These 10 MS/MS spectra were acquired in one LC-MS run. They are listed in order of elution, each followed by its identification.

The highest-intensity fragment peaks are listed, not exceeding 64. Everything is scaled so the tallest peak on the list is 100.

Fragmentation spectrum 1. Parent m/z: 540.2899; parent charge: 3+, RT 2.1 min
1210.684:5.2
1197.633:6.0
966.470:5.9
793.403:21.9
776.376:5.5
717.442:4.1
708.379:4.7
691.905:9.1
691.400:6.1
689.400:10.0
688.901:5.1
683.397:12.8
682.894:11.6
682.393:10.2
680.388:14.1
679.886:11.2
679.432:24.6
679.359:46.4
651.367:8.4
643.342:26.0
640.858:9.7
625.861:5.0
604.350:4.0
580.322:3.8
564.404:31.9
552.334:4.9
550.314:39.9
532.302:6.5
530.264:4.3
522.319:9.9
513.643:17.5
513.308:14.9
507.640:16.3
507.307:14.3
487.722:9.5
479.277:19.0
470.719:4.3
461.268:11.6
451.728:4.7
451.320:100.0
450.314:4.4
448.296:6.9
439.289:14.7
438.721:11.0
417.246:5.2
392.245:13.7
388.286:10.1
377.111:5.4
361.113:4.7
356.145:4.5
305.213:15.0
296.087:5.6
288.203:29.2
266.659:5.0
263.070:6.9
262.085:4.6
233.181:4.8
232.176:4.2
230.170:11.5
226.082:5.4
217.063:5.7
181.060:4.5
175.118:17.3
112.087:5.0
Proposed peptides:
#1 [TMTpro]-SSAENM[Oxidation]DLK[TMTpro] (99%)
Molecular formula: C55[13C]14H117N13[15N]4O24S
Fragment annotation:
m/z 262.085: internal NM[Oxidation]
m/z 263.070: internal M[Oxidation]D
m/z 305.213: cleaved tag
m/z 377.111: internal NM[Oxidation]D
m/z 392.245: b(1)
m/z 451.320: y(1)
m/z 461.268: b(2)-H2O
m/z 479.277: b(2)
m/z 522.319: a(3)
m/z 532.302: b(3)-H2O
m/z 550.314: b(3)
m/z 564.404: y(2)
m/z 651.367: a(4)
m/z 679.359: b(4)
m/z 679.432: y(3)
m/z 776.376: b(5)-NH3
m/z 793.403: b(5)

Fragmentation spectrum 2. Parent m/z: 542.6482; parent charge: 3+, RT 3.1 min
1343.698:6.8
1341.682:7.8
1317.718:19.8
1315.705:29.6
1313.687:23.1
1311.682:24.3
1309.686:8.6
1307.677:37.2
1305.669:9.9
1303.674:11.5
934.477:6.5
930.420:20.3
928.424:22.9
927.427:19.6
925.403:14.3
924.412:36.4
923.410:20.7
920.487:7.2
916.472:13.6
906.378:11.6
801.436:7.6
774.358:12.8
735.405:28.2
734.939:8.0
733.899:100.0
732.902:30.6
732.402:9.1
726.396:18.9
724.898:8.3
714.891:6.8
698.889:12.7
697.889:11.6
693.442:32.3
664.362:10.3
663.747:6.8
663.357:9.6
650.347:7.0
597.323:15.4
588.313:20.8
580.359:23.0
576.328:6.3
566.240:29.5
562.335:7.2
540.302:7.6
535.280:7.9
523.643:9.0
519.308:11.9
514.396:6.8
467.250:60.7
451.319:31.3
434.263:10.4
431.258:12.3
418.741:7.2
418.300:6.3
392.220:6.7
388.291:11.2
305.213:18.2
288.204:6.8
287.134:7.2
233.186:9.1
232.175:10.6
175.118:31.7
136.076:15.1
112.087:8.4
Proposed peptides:
#1 [TMTpro]-LERDDLEK[TMTpro] (99%)
Molecular formula: C58[13C]14H122N14[15N]4O23
Fragment annotation:
m/z 112.087: imm R-NH3
m/z 305.213: cleaved tag
m/z 418.300: b(1)
m/z 451.319: y(1)
m/z 467.250: b(5)++
m/z 540.302: y(6)++
m/z 580.359: y(2)
m/z 588.313: b(7)++
m/z 693.442: y(3)
m/z 801.436: b(4)-NH3
m/z 916.472: b(5)-NH3

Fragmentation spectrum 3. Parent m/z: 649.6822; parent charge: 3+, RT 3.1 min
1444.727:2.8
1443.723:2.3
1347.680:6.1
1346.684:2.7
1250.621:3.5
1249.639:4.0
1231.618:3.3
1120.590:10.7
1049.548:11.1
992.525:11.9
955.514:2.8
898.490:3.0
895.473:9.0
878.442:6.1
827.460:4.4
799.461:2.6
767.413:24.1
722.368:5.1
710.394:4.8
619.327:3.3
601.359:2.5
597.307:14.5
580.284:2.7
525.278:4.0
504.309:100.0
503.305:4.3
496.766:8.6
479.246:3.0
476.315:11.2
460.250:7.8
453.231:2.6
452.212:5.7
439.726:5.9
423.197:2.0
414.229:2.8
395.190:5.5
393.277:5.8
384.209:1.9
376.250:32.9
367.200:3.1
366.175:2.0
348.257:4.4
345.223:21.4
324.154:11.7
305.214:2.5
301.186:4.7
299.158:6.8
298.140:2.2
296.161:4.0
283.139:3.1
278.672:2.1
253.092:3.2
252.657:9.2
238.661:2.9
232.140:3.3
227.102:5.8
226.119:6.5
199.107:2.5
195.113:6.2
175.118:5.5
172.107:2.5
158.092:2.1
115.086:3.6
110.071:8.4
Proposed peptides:
#1 [TMTpro]-AQPPEAGPQGLHDLGR (99%)
Molecular formula: C78[13C]7H136N24[15N]2O26
Fragment annotation:
m/z 110.071: imm H
m/z 158.092: y(1)-NH3
m/z 175.118: y(1)
m/z 195.113: internal PP
m/z 199.107: internal PE-CO
m/z 226.119: internal QP
m/z 227.102: internal PE
m/z 232.140: y(2)
m/z 253.092: internal HD
m/z 283.139: internal GPQ
m/z 298.140: internal PEA
m/z 299.158: y(5)++
m/z 305.214: cleaved tag
m/z 324.154: internal PPE
m/z 345.223: y(3)
m/z 348.257: a(1)
m/z 366.175: internal LHD
m/z 376.250: b(1)
m/z 384.209: y(7)++
m/z 395.190: internal PPEA
m/z 423.197: internal GLHD
m/z 439.726: y(8)-NH3++
m/z 452.212: internal QPPE
m/z 460.250: y(4)
m/z 476.315: a(2)
m/z 496.766: y(9)++
m/z 504.309: b(2)
m/z 525.278: y(10)++
m/z 580.284: y(5)-NH3
m/z 597.307: y(5)
m/z 601.359: b(3)
m/z 710.394: y(6)
m/z 722.368: y(14)++
m/z 767.413: y(7)
m/z 799.461: a(5)
m/z 827.460: b(5)
m/z 878.442: y(8)-NH3
m/z 895.473: y(8)
m/z 898.490: b(6)
m/z 955.514: b(7)
m/z 992.525: y(9)
m/z 1049.548: y(10)
m/z 1120.590: y(11)
m/z 1231.618: y(12)-H2O
m/z 1249.639: y(12)
m/z 1346.684: y(13)
m/z 1443.723: y(14)
m/z 1444.727: y(14) iso1

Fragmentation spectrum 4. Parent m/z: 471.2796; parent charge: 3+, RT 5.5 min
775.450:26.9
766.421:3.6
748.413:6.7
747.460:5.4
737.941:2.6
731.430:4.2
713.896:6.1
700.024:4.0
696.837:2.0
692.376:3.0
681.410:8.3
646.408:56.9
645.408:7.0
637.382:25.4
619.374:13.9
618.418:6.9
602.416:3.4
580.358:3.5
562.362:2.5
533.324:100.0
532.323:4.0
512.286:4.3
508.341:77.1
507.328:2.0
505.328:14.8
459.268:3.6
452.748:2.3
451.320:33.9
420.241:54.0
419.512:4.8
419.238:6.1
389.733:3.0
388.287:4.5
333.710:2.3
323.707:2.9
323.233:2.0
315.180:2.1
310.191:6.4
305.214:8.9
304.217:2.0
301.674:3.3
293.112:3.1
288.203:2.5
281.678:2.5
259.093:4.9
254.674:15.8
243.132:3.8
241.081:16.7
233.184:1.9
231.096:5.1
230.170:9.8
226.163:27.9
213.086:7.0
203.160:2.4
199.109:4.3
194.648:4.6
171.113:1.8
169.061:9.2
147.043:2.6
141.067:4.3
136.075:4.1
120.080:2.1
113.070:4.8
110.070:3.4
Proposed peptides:
#1 [TMTpro]-DLLEEGK[TMTpro] (98%)
Molecular formula: C50[13C]14H108N10[15N]4O20
Fragment annotation:
m/z 226.163: y(1)++
m/z 231.096: internal EE-CO
m/z 241.081: internal EE-H2O
m/z 243.132: internal LE
m/z 254.674: y(2)++
m/z 259.093: internal EE
m/z 305.214: cleaved tag
m/z 310.191: y(3)-H2O++
m/z 420.241: b(1)
m/z 451.320: y(1)
m/z 505.328: a(2)
m/z 508.341: y(2)
m/z 533.324: b(2)
m/z 618.418: a(3)
m/z 619.374: y(3)-H2O
m/z 637.382: y(3)
m/z 646.408: b(3)
m/z 747.460: a(4)
m/z 748.413: y(4)-H2O
m/z 766.421: y(4)
m/z 775.450: b(4)

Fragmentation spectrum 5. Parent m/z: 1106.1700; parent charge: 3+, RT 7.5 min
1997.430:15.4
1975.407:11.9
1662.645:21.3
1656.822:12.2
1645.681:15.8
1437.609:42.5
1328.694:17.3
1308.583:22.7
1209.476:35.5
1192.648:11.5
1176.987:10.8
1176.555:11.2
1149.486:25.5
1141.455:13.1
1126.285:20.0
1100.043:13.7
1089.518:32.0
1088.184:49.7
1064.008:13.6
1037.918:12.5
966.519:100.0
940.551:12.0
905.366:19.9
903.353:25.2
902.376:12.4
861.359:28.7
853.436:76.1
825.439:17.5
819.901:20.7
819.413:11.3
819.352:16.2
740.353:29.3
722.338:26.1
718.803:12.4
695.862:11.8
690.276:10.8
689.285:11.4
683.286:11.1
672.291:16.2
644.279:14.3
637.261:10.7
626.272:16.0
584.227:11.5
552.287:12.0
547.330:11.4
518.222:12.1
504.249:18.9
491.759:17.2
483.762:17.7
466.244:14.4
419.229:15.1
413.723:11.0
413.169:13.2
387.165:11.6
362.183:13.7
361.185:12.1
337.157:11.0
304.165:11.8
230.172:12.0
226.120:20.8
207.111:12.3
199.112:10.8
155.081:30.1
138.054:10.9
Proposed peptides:
#1 [TMTpro]-C[Carbamidomethyl]SSTLLPGAYENGPEEGTFVC[Carbamidomethyl]AEHC[Carbamidomethyl]AR (90%)
Molecular formula: C133[13C]7H215N37[15N]2O48S3
Fragment annotation:
m/z 226.120: internal PGA
m/z 518.222: internal PGAYE
m/z 672.291: y(5)
m/z 718.803: y(12)++
m/z 722.338: b(4)-H2O
m/z 740.353: b(4)
m/z 825.439: a(5)
m/z 853.436: b(5)
m/z 903.353: y(7)
m/z 966.519: b(6)
m/z 1149.486: y(9)

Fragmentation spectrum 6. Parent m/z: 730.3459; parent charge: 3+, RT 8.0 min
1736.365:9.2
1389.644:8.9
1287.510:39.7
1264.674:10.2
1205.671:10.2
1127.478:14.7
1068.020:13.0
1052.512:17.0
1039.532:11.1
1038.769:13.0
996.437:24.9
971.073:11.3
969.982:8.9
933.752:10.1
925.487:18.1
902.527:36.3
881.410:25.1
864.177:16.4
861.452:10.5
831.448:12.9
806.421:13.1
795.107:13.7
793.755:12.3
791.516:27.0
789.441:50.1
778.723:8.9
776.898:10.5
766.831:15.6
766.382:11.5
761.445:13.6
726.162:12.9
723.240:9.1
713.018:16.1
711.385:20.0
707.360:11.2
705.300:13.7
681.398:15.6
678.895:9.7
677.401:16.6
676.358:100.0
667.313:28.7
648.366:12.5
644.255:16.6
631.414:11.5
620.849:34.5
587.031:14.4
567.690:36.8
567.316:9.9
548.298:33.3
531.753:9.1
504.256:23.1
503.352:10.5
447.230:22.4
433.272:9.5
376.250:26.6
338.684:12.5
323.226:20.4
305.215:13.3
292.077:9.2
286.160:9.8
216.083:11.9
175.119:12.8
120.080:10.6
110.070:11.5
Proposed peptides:
#1 [TMTpro]-AGDQIIC[Carbamidomethyl]MDDVYGGTNR (99%)
Molecular formula: C84[13C]7H146N24[15N]2O32S2
Fragment annotation:
m/z 175.119: y(1)
m/z 292.077: internal C[Carbamidomethyl]M
m/z 305.215: cleaved tag
m/z 376.250: b(1)
m/z 433.272: b(2)
m/z 447.230: y(4)
m/z 504.256: y(5)
m/z 548.298: b(3)
m/z 644.255: y(11)++
m/z 648.366: a(4)
m/z 667.313: y(6)
m/z 676.358: b(4)
m/z 761.445: a(5)
m/z 766.382: y(7)
m/z 789.441: b(5)
m/z 881.410: y(8)
m/z 902.527: b(6)
m/z 996.437: y(9)
m/z 1127.478: y(10)
m/z 1287.510: y(11)

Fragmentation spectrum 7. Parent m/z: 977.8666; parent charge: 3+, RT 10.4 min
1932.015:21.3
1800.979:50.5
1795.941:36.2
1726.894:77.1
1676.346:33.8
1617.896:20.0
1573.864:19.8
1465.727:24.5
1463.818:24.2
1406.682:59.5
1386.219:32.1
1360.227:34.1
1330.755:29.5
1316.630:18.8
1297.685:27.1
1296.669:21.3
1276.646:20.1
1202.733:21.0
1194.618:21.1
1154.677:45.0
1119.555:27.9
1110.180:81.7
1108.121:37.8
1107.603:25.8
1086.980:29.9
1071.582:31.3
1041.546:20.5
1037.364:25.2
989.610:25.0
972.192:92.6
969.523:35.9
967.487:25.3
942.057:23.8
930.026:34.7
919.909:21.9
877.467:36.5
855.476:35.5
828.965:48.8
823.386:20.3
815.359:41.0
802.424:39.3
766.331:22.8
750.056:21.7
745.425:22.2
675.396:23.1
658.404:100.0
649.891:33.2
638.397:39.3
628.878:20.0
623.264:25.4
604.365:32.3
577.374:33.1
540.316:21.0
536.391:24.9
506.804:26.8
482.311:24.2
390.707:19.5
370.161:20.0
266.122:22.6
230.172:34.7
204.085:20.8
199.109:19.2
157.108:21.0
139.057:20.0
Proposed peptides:
#1 [TMTpro]-GEIDASVPELEGDLRGPQVDVK[TMTpro] (90%)
Molecular formula: C115[13C]14H213N29[15N]4O43
Fragment annotation:
m/z 604.365: b(3)
m/z 649.891: y(9)-NH3++
m/z 658.404: y(9)++
m/z 877.467: b(6)
m/z 930.026: y(14)++
m/z 969.523: y(15)-H2O++
m/z 972.192: parent-NH3+++
m/z 989.610: y(6)
m/z 1071.582: y(17)++
m/z 1202.733: y(8)
m/z 1297.685: b(10)-H2O

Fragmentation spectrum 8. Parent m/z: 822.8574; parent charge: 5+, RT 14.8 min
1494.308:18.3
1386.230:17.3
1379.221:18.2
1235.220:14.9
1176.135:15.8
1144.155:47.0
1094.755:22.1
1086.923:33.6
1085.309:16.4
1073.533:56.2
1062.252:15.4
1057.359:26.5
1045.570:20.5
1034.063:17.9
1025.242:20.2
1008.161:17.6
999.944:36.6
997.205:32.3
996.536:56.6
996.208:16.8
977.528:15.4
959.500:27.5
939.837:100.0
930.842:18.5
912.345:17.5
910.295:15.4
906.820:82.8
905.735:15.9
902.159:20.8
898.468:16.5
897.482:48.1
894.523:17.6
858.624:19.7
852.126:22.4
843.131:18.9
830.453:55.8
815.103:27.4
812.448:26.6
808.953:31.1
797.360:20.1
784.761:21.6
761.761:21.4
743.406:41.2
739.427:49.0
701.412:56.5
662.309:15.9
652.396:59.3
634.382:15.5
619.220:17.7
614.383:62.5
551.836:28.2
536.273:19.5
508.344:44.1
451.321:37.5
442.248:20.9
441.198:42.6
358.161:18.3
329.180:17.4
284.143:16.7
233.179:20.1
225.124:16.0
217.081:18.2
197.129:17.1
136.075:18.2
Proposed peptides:
#1 [TMTpro]-MLGNLLRPPYERPELPTC[Carbamidomethyl]LYVIGLTGISGSGK[TMTpro] (90%)
Molecular formula: C173[13C]14H307N43[15N]4O51S2
Fragment annotation:
m/z 136.075: imm Y
m/z 329.180: internal GLTG
m/z 451.321: y(1)
m/z 508.344: y(2)
m/z 551.836: b(7)++
m/z 634.382: y(4)-H2O
m/z 652.396: y(4)
m/z 739.427: y(5)
m/z 906.820: b(20)+++
m/z 939.837: b(21)+++
m/z 977.528: b(22)+++
m/z 996.536: b(23)+++
m/z 1034.063: b(15)-NH3++
m/z 1086.923: b(26)+++
m/z 1494.308: b(23)++

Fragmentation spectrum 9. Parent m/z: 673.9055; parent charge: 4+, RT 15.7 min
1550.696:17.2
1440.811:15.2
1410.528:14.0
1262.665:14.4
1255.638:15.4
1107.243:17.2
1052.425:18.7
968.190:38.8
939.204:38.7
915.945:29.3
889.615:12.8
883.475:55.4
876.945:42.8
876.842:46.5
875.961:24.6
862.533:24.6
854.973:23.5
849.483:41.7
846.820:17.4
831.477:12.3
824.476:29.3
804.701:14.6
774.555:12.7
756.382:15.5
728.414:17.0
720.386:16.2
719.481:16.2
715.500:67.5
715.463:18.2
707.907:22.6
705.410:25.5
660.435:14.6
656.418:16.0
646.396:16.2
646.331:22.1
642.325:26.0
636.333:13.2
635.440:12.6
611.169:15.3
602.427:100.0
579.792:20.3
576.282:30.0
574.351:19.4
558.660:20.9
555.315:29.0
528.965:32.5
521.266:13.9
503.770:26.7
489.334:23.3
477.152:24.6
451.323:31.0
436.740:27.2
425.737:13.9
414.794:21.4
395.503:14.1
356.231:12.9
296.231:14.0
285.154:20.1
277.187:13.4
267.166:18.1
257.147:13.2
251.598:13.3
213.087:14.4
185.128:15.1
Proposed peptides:
#1 [TMTpro]-ALLIIVGNPLLLGHDPDWK[TMTpro] (99%)
Molecular formula: C115[13C]14H208N26[15N]4O31
Fragment annotation:
m/z 451.323: y(1)
m/z 489.334: b(2)
m/z 579.792: y(7)++
m/z 602.427: b(3)
m/z 636.333: y(8)++
m/z 715.500: b(4)
m/z 831.477: y(4)-H2O
m/z 849.483: y(4)
m/z 854.973: y(12)++
m/z 883.475: y(13)++

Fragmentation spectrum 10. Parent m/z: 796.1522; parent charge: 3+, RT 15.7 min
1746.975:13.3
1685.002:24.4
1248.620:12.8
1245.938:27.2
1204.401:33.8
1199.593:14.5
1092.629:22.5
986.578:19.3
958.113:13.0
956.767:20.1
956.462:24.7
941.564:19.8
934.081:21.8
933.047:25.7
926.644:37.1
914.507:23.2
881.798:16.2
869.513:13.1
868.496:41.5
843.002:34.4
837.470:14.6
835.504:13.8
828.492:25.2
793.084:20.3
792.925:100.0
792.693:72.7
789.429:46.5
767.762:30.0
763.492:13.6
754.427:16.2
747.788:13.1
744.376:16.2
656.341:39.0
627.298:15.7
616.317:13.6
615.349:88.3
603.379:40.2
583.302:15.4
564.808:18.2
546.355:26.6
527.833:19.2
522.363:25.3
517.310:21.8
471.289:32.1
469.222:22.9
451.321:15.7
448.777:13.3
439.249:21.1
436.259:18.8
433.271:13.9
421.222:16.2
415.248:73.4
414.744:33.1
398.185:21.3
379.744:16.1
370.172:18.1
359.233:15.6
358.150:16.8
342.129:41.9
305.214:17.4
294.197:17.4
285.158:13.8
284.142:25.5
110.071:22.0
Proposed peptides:
#1 [TMTpro]-GALGPQLLLNWGVQIAK[TMTpro] (90%)
Molecular formula: C99[13C]14H186N24[15N]4O27
Fragment annotation:
m/z 305.214: cleaved tag
m/z 433.271: b(2)
m/z 451.321: y(1)
m/z 522.363: y(2)
m/z 546.355: b(3)
m/z 603.379: b(4)
m/z 763.492: y(4)
m/z 828.492: b(6)
m/z 835.504: y(12)-NH3++
m/z 941.564: b(7)

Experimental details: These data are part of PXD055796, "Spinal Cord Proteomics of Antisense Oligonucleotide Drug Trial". Sampled organism(s): Homo sapiens. The sample: run type: fraction series; material: spinal cord tissue; extract: high-pH reversed-phase peptide fraction; fraction: 57. Proteins were cut into peptides with trypsin. The measurements used Orbitrap Astral as the mass spectrometer and HCD for fragmentation.